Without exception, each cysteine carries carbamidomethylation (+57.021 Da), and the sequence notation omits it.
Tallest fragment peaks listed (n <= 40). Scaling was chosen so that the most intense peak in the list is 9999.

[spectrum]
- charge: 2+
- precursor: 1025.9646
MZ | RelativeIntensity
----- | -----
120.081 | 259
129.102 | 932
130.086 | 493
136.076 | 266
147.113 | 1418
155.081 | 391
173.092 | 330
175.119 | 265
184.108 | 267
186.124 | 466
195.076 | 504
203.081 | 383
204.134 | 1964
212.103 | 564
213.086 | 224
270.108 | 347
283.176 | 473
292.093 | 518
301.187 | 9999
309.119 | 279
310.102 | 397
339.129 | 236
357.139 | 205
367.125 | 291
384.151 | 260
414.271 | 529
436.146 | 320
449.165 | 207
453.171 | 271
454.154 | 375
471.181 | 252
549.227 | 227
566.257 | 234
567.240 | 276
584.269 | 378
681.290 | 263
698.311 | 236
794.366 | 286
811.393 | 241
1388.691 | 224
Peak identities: 147.113 [y1], 204.134 [y2], 301.187 [y3], 414.271 [y4], 212.103 [b2], 384.151 [b4], 471.181 [b5], 584.269 [b6], 698.311 [b7], 811.393 [b8], 129.102 [y1-H2O], 130.086 [y1-NH3], 186.124 [y2-H2O], 283.176 [y3-H2O], 195.076 [b2-NH3], 309.119 [b3-H2O], 310.102 [b3-NH3], 367.125 [b4-NH3], 453.171 [b5-H2O], 454.154 [b5-NH3], 566.257 [b6-H2O], 567.240 [b6-NH3], 681.290 [b7-NH3], 794.366 [b8-NH3], 184.108 [a2], 155.081 [internal-PG], 213.086 [internal-PD], 270.108 [internal-PDG], 357.139 [internal-PDGS], 449.165 [internal-TW(+31.99)E]
Candidate sequences:
1. NPDGSLNLM(+15.99)TW(+31.99)ECAIPGK (0.85)
PTMs: oxidation on M9 and dioxidation on W11 | Chemical formula: C86H135N23O31S2 | Calculated mass: 2049.9136 Da | Error: +0.5 ppm | Share of listed intensity explained: 88% | Bonds covered: 10 of 17 | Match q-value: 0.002 | From protein: SFRICE_003562 (LOC118268950, A0A2H1VQQ8) | Taxon: Spodoptera frugiperda | Neutral mass: 2049.915 Da | Residues whose order the peaks leave open: N1-P2, D3-G4, M9-A14

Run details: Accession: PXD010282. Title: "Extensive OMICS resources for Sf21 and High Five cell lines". Species listed for the study: Spodoptera frugiperda and Trichoplusia ni. Sample details: strain: Sf21; material: cells; extract: tryptic peptides, high pH reversed-phase prefractionated; method: MaxQuant Andromeda peak list, HCD FTMS. Proteolysis: trypsin. These are deconvoluted peaks, so an ion of higher charge, the precursor included, can appear at its 1+ m/z.